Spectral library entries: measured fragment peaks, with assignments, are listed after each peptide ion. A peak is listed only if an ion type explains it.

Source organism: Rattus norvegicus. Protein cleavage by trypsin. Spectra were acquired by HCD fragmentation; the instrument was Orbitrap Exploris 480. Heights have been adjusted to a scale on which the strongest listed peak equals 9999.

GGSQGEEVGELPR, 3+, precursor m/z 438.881
- 159.0760   380 (GE-CO internal)
- 175.1192   576 (y1)
- 187.0714   723 (GE internal)
- 255.1434   867 (y2-NH3)
- 272.1709   1687 (y2)
- 312.1306   315 (b4-H2O)
- 385.2563   2374 (y3)
- 498.1951   328 (b6-H2O)
- 514.2960   1533 (y4)
- 516.2078   443 (b6)
- 553.3079   395 (y5-H2O)
- 571.3190   9999 (y5)
- 627.2396   901 (b7-H2O)
- 628.2319   229 (b7-NH3)
- 645.2465   698 (b7)
- 670.3848   1098 (y6)
- 799.4341   314 (y7)
Certainty: very high, 99%

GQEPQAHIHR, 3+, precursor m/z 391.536
- 110.0708   1141 (Imm-H)
- 169.0608   2546 (b2-NH3)
- 175.1189   3364 (y1)
- 186.0873   3210 (b2)
- 226.1192   2209 (PQ internal)
- 286.8285   1089 (y7³⁺)
- 312.1763   4350 (y2)
- 372.7012   1147 (y6-NH3²⁺)
- 425.2605   4743 (y3)
- 429.7401   6767 (y7²⁺)
- 485.2556   5346 (y8-H2O²⁺)
- 549.7775   1975 (y9-NH3²⁺)
- 562.3213   7280 (y4)
- 633.3539   9999 (y5)
- 761.4094   4628 (y6)
Certainty: very high, 99%

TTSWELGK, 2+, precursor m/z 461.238
- 129.1017   5003 (y1-H2O)
- 130.0858   4405 (y1-NH3)
- 175.1064   1910 (a2)
- 186.1239   1297 (y2-H2O)
- 204.1340   2460 (y2)
- 317.2200   2557 (y3)
- 446.2613   2912 (y4)
- 632.3401   2850 (y5)
- 719.3683   9999 (y6)
- 820.4211   2166 (y7)
Certainty: very high, 99%